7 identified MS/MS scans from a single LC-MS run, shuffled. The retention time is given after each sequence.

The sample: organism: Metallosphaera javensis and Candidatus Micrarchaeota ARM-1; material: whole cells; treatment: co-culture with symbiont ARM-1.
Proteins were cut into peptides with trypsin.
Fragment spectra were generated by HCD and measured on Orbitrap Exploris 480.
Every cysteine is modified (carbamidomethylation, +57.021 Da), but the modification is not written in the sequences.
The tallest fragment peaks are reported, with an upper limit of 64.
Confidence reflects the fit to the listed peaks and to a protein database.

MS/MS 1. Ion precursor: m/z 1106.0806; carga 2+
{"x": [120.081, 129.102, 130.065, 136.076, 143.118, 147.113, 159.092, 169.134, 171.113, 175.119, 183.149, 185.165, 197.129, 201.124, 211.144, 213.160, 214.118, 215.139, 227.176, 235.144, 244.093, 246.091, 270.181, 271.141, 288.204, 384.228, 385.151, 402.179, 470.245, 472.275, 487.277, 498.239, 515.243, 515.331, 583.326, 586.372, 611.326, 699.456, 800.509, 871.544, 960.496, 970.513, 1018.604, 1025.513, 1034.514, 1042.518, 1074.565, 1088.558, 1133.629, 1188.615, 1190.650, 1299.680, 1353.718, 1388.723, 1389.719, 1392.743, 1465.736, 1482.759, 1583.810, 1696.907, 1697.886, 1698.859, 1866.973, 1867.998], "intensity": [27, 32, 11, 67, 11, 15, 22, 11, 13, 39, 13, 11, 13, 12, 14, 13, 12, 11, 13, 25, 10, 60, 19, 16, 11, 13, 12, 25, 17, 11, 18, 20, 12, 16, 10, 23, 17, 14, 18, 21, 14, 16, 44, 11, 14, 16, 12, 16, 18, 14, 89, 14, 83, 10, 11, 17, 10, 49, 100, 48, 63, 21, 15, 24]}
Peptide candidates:
1. MNIGVLTEYGDFATLAGGIIR: confident, 99%
Peak assignments:
| m/z | ion |
|---|---|
| 175.119 | y1 |
| 288.204 | y2 |
| 515.331 | y5 |
| 586.372 | y6 |
| 699.456 | y7 |
| 800.509 | y8 |
| 871.544 | y9 |
| 1018.604 | y10 |
| 1133.629 | y11 |
| 1190.650 | y12 |
| 1353.718 | y13 |
| 1482.759 | y14 |
| 1583.810 | y15 |
| 1696.907 | y16 |
| 246.091 | b2 |
| 1465.736 | y14-NH3 |
| 498.239 | b5-NH3 |
| 611.326 | b6-NH3 |
| 143.118 | internal IG-CO |
| 171.113 | internal IG |
| 185.165 | internal VL-CO |
| 197.129 | internal LT-H2O |
| 213.160 | internal VL |
| 215.139 | internal LT |
| 227.176 | internal II |
| 270.181 | internal IGV |
| 120.081 | immonium F |
| 136.076 | immonium Y |
RT: 77.4 min

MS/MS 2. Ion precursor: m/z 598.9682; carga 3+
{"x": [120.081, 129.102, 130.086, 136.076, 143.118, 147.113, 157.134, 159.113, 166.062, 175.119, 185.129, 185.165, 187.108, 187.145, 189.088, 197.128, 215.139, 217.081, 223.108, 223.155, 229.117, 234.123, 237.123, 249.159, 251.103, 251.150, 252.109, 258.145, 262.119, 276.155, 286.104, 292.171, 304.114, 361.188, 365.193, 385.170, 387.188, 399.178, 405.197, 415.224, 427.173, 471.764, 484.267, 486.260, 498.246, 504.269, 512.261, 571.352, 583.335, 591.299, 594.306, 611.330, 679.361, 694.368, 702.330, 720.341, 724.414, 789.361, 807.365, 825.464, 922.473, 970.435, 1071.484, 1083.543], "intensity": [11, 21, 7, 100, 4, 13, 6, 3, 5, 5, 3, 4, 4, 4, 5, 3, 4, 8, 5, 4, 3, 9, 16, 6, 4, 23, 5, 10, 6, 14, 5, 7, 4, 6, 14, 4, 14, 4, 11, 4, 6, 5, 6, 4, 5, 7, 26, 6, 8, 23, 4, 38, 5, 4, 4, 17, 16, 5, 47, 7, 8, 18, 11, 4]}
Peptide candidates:
1. LHNFVLTYSESVEEK: confident, 99%
Peak assignments:
| m/z | ion |
|---|---|
| 147.113 | y1 |
| 276.155 | y2 |
| 405.197 | y3 |
| 504.269 | y4 |
| 591.299 | y5 |
| 720.341 | y6 |
| 970.435 | y8 |
| 1071.484 | y9 |
| 251.150 | b2 |
| 365.193 | b3 |
| 512.261 | b4 |
| 611.330 | b5 |
| 724.414 | b6 |
| 825.464 | b7 |
| 129.102 | y1-H2O |
| 130.086 | y1-NH3 |
| 258.145 | y2-H2O |
| 387.188 | y3-H2O |
| 486.260 | y4-H2O |
| 702.330 | y6-H2O |
| 789.361 | y7-H2O |
| 594.306 | b5-NH3 |
| 223.155 | a2 |
| 484.267 | a4 |
| 583.335 | a5 |
| 159.113 | internal SV-CO |
| 187.108 | internal SV |
| 187.145 | internal LT-CO |
| 189.088 | internal SE-CO |
| 197.128 | internal LT-H2O |
| 215.139 | internal LT |
| 217.081 | internal SE |
| 223.108 | internal YS-CO |
| 229.117 | internal VE |
| 234.123 | internal NF-CO |
| 251.103 | internal YS |
| 252.109 | internal HN |
| 262.119 | internal NF |
| 286.104 | internal SES-H2O |
| 304.114 | internal SES |
| 361.188 | internal NFV |
| 399.178 | internal HNF |
| 498.246 | internal HNFV |
| 120.081 | immonium F |
| 136.076 | immonium Y |
RT: 43.9 min

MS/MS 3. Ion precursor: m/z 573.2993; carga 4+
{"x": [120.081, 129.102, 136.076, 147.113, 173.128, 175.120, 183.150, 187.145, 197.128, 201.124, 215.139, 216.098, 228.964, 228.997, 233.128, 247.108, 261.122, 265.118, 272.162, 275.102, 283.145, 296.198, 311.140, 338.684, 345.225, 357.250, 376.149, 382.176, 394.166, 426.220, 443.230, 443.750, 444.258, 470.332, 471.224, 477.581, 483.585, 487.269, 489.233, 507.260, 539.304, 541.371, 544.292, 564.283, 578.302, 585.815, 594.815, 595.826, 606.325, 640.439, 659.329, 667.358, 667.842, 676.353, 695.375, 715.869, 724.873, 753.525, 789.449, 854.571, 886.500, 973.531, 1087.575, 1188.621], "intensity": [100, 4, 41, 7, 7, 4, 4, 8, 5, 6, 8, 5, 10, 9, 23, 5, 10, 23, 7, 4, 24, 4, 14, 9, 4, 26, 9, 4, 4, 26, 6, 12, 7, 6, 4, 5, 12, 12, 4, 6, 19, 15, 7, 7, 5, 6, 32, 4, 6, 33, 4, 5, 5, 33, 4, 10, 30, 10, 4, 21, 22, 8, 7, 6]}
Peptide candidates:
1. YFITVAFPYTNSPLHIGHGR: confident, 99%
Peak assignments:
| m/z | ion |
|---|---|
| 175.120 | y1 |
| 426.220 | y4 |
| 539.304 | y5 |
| 338.684 | y6^2+ |
| 789.449 | y7 |
| 886.500 | y8 |
| 443.750 | y8^2+ |
| 973.531 | y9 |
| 487.269 | y9^2+ |
| 1087.575 | y10 |
| 544.292 | y10^2+ |
| 1188.621 | y11 |
| 594.815 | y11^2+ |
| 724.873 | y13^2+ |
| 483.585 | y13^3+ |
| 311.140 | b2 |
| 695.375 | b6 |
| 585.815 | y11-H2O^2+ |
| 715.869 | y13-H2O^2+ |
| 507.260 | b4-H2O |
| 606.325 | b5-H2O |
| 283.145 | a2 |
| 173.128 | internal TV-CO |
| 187.145 | internal IT-CO |
| 197.128 | internal IT-H2O |
| 201.124 | internal TV |
| 215.139 | internal IT |
| 216.098 | internal TN |
| 233.128 | internal PY-CO |
| 247.108 | internal YT-H2O |
| 261.122 | internal PY |
| 265.118 | internal YT |
| 272.162 | internal TVA |
| 120.081 | immonium F |
| 136.076 | immonium Y |
RT: 59.4 min

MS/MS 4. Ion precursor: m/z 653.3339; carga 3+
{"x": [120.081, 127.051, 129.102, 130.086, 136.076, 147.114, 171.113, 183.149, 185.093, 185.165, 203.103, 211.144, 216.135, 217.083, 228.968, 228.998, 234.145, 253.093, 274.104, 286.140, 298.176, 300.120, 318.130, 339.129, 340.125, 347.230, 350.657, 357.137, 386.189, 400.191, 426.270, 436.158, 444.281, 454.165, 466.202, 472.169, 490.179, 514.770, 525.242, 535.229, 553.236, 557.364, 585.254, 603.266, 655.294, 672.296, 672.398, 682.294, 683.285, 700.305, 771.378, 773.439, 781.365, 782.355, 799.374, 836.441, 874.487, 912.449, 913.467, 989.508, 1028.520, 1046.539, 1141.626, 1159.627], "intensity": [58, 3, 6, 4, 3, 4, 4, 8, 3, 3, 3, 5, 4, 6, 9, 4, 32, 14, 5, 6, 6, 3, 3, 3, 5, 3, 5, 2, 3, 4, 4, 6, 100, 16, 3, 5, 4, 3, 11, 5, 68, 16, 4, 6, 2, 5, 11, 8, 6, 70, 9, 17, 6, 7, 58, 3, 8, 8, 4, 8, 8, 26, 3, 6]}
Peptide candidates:
1. DHSNVFVIGDTTDIPISK: confident, 99%
Peak assignments:
| m/z | ion |
|---|---|
| 147.114 | y1 |
| 234.145 | y2 |
| 347.230 | y3 |
| 444.281 | y4 |
| 557.364 | y5 |
| 672.398 | y6 |
| 773.439 | y7 |
| 874.487 | y8 |
| 989.508 | y9 |
| 1046.539 | y10 |
| 1159.627 | y11 |
| 253.093 | b2 |
| 127.051 | b2^2+ |
| 340.125 | b3 |
| 454.165 | b4 |
| 553.236 | b5 |
| 700.305 | b6 |
| 350.657 | b6^2+ |
| 799.374 | b7 |
| 400.191 | b7^2+ |
| 912.449 | b8 |
| 129.102 | y1-H2O |
| 130.086 | y1-NH3 |
| 216.135 | y2-H2O |
| 426.270 | y4-H2O |
| 1028.520 | y10-H2O |
| 514.770 | y10-H2O^2+ |
| 1141.626 | y11-H2O |
| 913.467 | y17-NH3^2+ |
| 436.158 | b4-H2O |
| 535.229 | b5-H2O |
| 682.294 | b6-H2O |
| 683.285 | b6-NH3 |
| 781.365 | b7-H2O |
| 782.355 | b7-NH3 |
| 525.242 | a5 |
| 771.378 | a7 |
| 171.113 | internal IG |
| 183.149 | internal IP-CO |
| 185.093 | internal TT-H2O |
| 203.103 | internal TT |
| 211.144 | internal IP |
| 217.083 | internal DT |
| 274.104 | internal GDT |
| 286.140 | internal IGD |
| 298.176 | internal PIS |
| 300.120 | internal DTT-H2O |
| 318.130 | internal DTT |
| 120.081 | immonium F |
RT: 59.1 min

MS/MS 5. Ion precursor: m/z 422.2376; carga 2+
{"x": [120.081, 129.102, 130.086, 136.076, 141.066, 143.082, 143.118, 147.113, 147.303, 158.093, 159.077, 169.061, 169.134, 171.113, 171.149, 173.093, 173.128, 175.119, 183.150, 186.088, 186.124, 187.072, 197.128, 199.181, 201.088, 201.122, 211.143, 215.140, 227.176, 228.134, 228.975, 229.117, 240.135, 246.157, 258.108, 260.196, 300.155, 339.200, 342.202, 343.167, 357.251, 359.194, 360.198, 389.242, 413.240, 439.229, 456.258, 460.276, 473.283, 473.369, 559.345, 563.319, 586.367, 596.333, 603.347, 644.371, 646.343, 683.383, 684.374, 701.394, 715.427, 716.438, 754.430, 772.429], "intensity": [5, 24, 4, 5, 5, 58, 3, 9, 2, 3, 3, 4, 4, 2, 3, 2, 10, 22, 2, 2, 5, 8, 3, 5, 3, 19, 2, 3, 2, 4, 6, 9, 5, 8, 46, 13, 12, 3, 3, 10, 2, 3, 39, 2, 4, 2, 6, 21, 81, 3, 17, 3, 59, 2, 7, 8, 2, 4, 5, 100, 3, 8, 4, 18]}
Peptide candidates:
1. AADLLNAR: confident, 99%
Peak assignments:
| m/z | ion |
|---|---|
| 175.119 | y1 |
| 246.157 | y2 |
| 360.198 | y3 |
| 473.283 | y4 |
| 586.367 | y5 |
| 701.394 | y6 |
| 772.429 | y7 |
| 143.082 | b2 |
| 258.108 | b3 |
| 158.093 | y1-NH3 |
| 456.258 | y4-NH3 |
| 683.383 | y6-H2O |
| 159.077 | internal AD-CO |
| 186.088 | internal NA |
| 187.072 | internal AD |
| 199.181 | internal LL-CO |
| 201.122 | internal DL-CO |
| 227.176 | internal LL |
| 228.134 | internal LN |
| 229.117 | internal DL |
| 300.155 | internal ADL |
| 342.202 | internal DLL |
| 413.240 | internal ADLL |
RT: 27.4 min

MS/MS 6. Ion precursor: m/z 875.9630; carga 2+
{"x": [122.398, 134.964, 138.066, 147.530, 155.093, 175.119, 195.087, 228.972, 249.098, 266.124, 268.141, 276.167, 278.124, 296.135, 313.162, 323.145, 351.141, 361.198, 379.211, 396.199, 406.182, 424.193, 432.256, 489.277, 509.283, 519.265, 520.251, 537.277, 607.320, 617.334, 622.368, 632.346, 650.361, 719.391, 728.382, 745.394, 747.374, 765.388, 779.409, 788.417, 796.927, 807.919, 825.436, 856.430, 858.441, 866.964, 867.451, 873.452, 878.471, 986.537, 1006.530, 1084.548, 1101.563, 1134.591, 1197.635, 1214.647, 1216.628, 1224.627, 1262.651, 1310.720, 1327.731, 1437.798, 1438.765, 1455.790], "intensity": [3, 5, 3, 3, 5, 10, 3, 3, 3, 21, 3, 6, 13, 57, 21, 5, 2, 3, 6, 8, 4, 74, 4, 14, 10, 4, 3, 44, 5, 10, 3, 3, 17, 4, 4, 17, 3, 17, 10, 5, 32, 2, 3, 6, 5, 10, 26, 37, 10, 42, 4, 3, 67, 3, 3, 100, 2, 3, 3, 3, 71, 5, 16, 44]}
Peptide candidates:
1. TGHQILDIQQQGGVTR: confident, 99%
Peak assignments:
| m/z | ion |
|---|---|
| 175.119 | y1 |
| 276.167 | y2 |
| 432.256 | y4 |
| 489.277 | y5 |
| 617.334 | y6 |
| 745.394 | y7 |
| 873.452 | y8 |
| 986.537 | y9 |
| 1101.563 | y10 |
| 1214.647 | y11 |
| 1327.731 | y12 |
| 1455.790 | y13 |
| 796.927 | y14^2+ |
| 825.436 | y15^2+ |
| 296.135 | b3 |
| 424.193 | b4 |
| 537.277 | b5 |
| 650.361 | b6 |
| 765.388 | b7 |
| 878.471 | b8 |
| 1006.530 | b9 |
| 1134.591 | b10 |
| 1262.651 | b11 |
| 856.430 | y8-NH3 |
| 1438.765 | y13-NH3 |
| 719.391 | y13-H2O^2+ |
| 788.417 | y14-NH3^2+ |
| 278.124 | b3-H2O |
| 406.182 | b4-H2O |
| 519.265 | b5-H2O |
| 520.251 | b5-NH3 |
| 632.346 | b6-H2O |
| 747.374 | b7-H2O |
| 268.141 | a3 |
| 396.199 | a4 |
| 509.283 | a5 |
| 622.368 | a6 |
| 866.964 | p-H2O^2+ |
| 867.451 | p-NH3^2+ |
| 195.087 | internal GH |
| 266.124 | internal HQ |
| 323.145 | internal GHQ |
| 379.211 | internal HQI |
RT: 31.1 min

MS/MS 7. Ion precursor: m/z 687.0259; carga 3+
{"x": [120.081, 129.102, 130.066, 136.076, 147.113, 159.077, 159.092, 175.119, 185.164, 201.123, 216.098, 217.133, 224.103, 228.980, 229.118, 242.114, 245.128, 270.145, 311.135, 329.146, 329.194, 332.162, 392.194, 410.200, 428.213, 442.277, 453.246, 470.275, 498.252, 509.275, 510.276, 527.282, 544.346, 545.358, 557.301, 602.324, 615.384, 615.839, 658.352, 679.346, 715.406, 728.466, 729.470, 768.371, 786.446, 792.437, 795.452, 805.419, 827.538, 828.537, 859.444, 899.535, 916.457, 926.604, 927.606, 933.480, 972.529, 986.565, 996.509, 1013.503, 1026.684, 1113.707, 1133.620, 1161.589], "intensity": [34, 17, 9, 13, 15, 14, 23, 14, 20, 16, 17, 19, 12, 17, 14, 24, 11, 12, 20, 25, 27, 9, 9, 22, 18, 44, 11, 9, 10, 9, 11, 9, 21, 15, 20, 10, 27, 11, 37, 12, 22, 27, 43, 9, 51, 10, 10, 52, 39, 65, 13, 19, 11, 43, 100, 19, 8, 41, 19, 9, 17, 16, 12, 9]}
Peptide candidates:
1. QNKVEWIDLQFTDLPGR: confident, 99%
Peak assignments:
| m/z | ion |
|---|---|
| 175.119 | y1 |
| 329.194 | y3 |
| 442.277 | y4 |
| 557.301 | y5 |
| 658.352 | y6 |
| 805.419 | y7 |
| 933.480 | y8 |
| 1161.589 | y10 |
| 470.275 | b4 |
| 1013.503 | b8 |
| 916.457 | y8-NH3 |
| 453.246 | b4-NH3 |
| 768.371 | b6-NH3 |
| 498.252 | b8-H2O^2+ |
| 120.081 | immonium F |
| 159.092 | immonium W |
RT: 64.0 min